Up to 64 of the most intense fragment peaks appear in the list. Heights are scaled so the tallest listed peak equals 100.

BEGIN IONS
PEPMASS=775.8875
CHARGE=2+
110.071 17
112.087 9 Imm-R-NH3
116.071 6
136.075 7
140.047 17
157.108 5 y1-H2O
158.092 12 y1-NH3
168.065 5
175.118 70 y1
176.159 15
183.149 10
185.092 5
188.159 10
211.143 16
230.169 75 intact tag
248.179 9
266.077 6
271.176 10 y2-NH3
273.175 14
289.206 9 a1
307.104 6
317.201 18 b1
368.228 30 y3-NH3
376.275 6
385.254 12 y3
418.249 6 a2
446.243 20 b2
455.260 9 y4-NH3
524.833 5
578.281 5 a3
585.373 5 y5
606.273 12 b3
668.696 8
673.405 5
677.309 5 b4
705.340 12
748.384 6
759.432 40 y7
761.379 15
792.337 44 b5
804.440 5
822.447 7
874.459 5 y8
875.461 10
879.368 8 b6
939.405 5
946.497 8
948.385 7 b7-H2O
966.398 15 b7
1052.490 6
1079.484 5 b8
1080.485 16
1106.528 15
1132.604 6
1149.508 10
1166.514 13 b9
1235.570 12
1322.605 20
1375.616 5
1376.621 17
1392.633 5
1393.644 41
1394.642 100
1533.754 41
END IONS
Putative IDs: {"[TMT6plex]-SEC[Carbamidomethyl]ADSSLSPLR": "confident"}
Molecular formula: C60[13C]4H108N17[15N]O24S
Calculated monoisotopic mass: 1549.7609 Da
Precursor mass error: -0.3 ppm
Share of listed intensity explained: 46%
Backbone bonds with an ion: 10 of 11
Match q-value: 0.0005
Measured neutral mass: 1549.760 Da
Order not fixed by the main ion series: P10-L11

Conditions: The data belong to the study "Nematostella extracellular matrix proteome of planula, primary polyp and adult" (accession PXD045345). The sample derives from Nematostella vectensis. Recorded for this sample: material: decellularized mesoglea (extracellular matrix). Digestion was done with trypsin. The data come from Q Exactive.